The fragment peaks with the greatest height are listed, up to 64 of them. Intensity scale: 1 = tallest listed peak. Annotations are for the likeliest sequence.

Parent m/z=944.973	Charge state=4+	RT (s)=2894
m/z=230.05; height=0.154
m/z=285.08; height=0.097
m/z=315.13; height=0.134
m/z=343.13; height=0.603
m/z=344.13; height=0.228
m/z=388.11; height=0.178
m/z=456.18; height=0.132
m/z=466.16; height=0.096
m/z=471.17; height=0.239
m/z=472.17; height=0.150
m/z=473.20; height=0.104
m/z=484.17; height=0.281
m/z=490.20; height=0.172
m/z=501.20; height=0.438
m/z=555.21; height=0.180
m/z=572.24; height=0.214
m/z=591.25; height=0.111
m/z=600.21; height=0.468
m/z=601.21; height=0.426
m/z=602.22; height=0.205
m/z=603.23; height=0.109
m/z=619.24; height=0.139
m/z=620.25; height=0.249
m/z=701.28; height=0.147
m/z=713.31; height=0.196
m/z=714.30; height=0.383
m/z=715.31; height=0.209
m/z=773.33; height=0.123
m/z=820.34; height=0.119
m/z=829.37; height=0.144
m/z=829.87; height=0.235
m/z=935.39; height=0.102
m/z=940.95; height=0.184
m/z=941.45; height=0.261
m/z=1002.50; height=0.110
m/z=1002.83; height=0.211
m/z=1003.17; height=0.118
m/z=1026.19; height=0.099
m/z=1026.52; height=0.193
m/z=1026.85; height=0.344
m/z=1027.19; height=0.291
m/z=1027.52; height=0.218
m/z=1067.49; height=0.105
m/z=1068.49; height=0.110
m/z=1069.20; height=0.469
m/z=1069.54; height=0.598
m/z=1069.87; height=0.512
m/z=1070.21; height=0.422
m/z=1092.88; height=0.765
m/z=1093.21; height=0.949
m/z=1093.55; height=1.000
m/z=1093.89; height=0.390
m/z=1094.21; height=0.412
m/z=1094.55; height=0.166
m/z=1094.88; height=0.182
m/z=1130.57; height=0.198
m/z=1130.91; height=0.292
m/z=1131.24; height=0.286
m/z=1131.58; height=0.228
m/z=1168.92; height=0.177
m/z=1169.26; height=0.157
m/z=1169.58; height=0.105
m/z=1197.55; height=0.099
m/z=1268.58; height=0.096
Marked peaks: {"600.21": "y5", "941.45": "y8", "471.17": "y8(2+)", "1002.83": "y26(3+)", "1026.52": "y27(3+)", "1069.54": "y28(3+)", "1093.21": "y29(3+)", "1168.92": "y31(3+)", "388.11": "b4", "501.20": "b5", "572.24": "b6", "701.28": "b7", "1197.55": "b22(2+)", "484.17": "b5-NH3", "555.21": "b6-NH3"}
Suggested sequence: SDANLAEADIIVVNGHEIKC[Carbamidomethyl]IMATRNPEDLPWGK, probability 0.90
Chemical formula: C163H262N46O53S2; Calculated mass: 3775.8662 Da; Matched intensity: 28%; Cleavages seen: 9 of 33; Measured neutral mass: 3775.863 Da; Stretches of unproven order: S1-A3, D9-M22, A23-N26, P27-D29, L30-K34

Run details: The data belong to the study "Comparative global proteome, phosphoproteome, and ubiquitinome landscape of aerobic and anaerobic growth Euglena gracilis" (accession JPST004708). The biological material was derived from Euglena gracilis. Sample conditions: strain: NIES-48; material: cells; treatment: aerobic; medium: nitrogen-free modified Cramer-Myers medium pH 3.5; extract: K-epsilon-GG ubiquitin remnant peptide enrichment; method: timsTOF HT, 60 min gradient, DDA. Digestion was done with trypsin. Expect fragment mass errors of up to 0.5 m/z.